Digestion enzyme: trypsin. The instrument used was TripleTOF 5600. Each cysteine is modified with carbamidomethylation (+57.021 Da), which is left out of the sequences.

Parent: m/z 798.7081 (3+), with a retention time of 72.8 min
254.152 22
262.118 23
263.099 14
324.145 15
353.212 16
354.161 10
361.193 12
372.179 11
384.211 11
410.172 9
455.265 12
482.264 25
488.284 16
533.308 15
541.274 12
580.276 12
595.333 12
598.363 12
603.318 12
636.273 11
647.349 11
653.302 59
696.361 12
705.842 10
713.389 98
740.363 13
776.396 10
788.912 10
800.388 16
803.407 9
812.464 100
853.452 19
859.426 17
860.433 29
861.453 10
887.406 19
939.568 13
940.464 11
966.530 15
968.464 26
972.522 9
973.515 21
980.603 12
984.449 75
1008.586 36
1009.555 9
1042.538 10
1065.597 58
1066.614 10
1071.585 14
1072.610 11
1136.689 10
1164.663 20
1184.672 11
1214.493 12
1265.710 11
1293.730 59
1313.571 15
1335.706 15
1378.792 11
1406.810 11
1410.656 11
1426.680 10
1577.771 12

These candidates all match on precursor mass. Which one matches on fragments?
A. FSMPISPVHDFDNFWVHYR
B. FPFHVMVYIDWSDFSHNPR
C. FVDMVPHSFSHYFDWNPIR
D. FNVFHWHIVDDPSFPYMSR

Answer: D

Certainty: near certain
Identified fragments: 262.118 = b2, 361.193 = b3, 541.274 = b8^2+, 636.273 = y5-17, 653.302 = y5, 705.842 = b11^2+, 800.388 = y6, 887.406 = y7, 968.464 = b7, 984.449 = y8, 1214.493 = y10, 1313.571 = y11, 1410.656 = b11, 1426.680 = y12